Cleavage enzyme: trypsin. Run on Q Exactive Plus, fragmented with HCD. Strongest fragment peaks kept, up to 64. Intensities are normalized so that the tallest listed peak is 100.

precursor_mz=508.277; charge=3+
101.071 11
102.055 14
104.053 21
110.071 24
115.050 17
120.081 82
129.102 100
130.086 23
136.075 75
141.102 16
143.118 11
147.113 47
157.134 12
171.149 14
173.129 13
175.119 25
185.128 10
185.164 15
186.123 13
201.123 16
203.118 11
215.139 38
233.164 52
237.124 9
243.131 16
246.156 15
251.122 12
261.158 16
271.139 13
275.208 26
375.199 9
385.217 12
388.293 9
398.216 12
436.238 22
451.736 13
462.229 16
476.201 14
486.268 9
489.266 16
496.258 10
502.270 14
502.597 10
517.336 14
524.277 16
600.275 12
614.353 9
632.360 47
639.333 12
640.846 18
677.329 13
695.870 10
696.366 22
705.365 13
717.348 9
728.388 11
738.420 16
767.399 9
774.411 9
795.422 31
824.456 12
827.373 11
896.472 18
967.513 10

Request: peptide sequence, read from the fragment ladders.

Taking the precursor at m/z 508.277 with its charge of 3+, we get a neutral mass of 1521.809 Da.

Here is the y series, read from the C-terminus and starting from water plus a proton (19.018):
y1 147.113: +128.095 = K
y2 275.208: +128.095 = K
y3 388.293: +113.085 = L/I
y4 517.336: +129.043 = E
y5 632.360: +115.024 = D
y6 795.422: +163.062 = Y
y7 896.472: +101.050 = T
y8 967.513: +71.041 = A
MH+ - last y ion: 555.30 = residues left unassigned

b series read N-terminus first; origin at a proton (1.007):
b2 243.131: +242.124 = a gap that may be E + L/I, or K + N (this step gives no order)
b? 728.388: +485.257 = residues left unassigned

The complement of y 967.513 lies 313.18 from b 243.131: residues left unassigned

Together the steps give [242.124][313.18]ATYDELKK, with each open stretch written as its mass. L = Leu or Ile.

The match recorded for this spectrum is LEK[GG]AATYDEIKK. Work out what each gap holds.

LE weighs 242.127, for the gap of 242.124.
K[GG]A weighs 313.175, for the gap of 313.18.
Whole peptide: calculated 1521.804 Da, measured 1521.809.

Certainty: 0.99
Peaks accounted for:
y1-H2O: 129.10
Imm-Y: 136.08
y5: 632.36
y1: 147.11
a2: 215.14
y6: 795.42
y2: 275.21
y1-NH3: 130.09
y11-H2O(2+): 696.37
y7: 896.47
y10(2+): 640.85
b2: 243.13
p-H2O(3+): 502.27
Imm-E: 102.06
y4: 517.34
y11(2+): 705.37
y6(2+): 398.22
internal K[GG]AA: 385.22
b6: 728.39
p-NH3(3+): 502.60
y8: 967.51
y3: 388.29
y5-H2O: 614.35
internal K[GG]AAT: 486.27